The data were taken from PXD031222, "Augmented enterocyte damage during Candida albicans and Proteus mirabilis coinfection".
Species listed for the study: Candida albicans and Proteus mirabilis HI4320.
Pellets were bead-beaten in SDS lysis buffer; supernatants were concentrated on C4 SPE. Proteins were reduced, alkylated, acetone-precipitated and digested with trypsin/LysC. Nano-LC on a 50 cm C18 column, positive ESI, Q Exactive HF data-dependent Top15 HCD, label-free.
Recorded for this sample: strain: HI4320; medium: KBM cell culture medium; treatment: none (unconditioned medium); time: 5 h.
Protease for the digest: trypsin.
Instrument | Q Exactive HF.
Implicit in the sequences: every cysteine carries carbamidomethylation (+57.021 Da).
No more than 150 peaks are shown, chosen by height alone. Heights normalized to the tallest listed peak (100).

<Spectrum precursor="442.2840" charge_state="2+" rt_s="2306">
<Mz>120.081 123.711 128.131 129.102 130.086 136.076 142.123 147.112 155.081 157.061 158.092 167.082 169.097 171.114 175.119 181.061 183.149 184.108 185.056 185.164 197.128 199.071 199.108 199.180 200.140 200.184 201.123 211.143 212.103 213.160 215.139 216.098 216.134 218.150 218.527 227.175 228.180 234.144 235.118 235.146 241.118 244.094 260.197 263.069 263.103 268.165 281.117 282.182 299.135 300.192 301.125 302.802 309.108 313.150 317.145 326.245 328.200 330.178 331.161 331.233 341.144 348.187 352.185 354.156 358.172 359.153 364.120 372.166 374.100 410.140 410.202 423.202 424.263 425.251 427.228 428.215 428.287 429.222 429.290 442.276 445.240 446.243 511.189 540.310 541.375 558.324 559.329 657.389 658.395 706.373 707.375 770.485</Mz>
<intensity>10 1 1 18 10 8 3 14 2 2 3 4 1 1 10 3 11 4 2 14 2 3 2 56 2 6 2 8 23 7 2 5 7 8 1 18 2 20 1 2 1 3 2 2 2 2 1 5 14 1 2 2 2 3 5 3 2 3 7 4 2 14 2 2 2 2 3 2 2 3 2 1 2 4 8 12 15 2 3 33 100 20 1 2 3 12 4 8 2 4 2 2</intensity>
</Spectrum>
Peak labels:
147.112  y1 +K
234.144  y2 +S
348.187  y3 +N
445.240  y4 +P
558.324  y5 +I
657.389  y6 +V
227.175  b2 +II
326.245  b3 +V
129.102  y1-H2O
130.086  y1-NH3
216.134  y2-H2O
330.178  y3-H2O
331.161  y3-NH3
427.228  y4-H2O
428.215  y4-NH3
540.310  y5-H2O
199.180  a2
183.149  int. IP-CO
184.108  int. PN-CO
185.164  int. IV-CO
211.143  int. IP
212.103  int. PN
213.160  int. IV
299.135  int. PNS
200.184  a2 13C
228.180  b2 13C
235.146  y2 13C
429.222  y4-NH3 13C
446.243  y4 13C
559.329  y5 13C
658.395  y6 13C
Suggested sequence: IIVIPNSK
Est. probability: 99%
Modifications: none; Molecular formula: C41H74N10O11; Theoretical neutral mass: 882.5539 Da; Precursor mass error: -0.5 ppm; Cleavages seen: 6 of 7; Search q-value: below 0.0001; Stretches of unproven order: none